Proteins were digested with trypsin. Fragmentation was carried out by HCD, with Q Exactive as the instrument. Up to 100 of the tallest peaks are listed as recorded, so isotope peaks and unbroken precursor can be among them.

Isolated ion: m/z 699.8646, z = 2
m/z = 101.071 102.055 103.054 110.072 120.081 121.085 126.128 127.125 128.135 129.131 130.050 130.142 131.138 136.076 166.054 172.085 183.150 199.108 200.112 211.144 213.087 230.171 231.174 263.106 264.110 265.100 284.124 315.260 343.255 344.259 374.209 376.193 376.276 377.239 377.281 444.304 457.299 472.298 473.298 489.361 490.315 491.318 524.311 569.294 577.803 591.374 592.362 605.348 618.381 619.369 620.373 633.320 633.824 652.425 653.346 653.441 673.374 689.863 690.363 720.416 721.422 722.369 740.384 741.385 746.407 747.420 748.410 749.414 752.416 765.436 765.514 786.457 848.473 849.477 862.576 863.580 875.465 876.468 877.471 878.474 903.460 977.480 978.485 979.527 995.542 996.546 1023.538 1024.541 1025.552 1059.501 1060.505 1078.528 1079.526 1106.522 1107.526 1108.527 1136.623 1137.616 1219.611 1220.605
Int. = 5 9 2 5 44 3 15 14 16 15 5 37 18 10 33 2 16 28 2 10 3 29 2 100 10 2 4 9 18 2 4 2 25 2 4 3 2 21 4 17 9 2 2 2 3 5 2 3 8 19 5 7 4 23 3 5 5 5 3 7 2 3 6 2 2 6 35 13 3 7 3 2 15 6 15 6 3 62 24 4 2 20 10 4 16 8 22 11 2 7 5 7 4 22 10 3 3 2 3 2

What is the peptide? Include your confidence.
1. (+229.16)-IEFEQFLPM(+15.99) (prob. 98%)

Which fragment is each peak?
101.071 (immonium Q), 102.055 (immonium E), 120.081 (immonium F), 121.085 (immonium F iso1), 126.128 (reporter ion), 127.125 (reporter ion), 128.135 (reporter ion), 129.131 (reporter ion), 130.142 (reporter ion), 131.138 (reporter ion), 166.054 (y1), 183.150 (internal LP-CO), 199.108 (y2-CH4SO), 200.112 (y2-CH4SO iso1), 211.144 (internal LP), 230.171 (whole tag), 231.174 (whole tag iso1), 263.106 (y2), 264.110 (y2 iso1), 315.260 (a1), 343.255 (b1), 344.259 (b1 iso1), 376.193 (y3), 444.304 (a2), 472.298 (b2), 473.298 (b2 iso1), 591.374 (a3), 619.369 (b3), 620.373 (b3 iso1), 720.416 (a4), 721.422 (a4 iso1), 748.410 (b4), 749.414 (b4 iso1), 848.473 (a5), 849.477 (a5 iso1), 876.468 (b5), 877.471 (b5 iso1), 878.474 (b5 iso2), 995.542 (a6), 996.546 (a6 iso1), 1023.538 (b6), 1024.541 (b6 iso1), 1025.552 (b6 iso2), 1136.623 (b7)

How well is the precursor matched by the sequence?
The mass error is +3.0 ppm, as the calculated m/z is 699.8625.

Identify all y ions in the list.
y1, y2 and y3.

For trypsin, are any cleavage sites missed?
None were missed.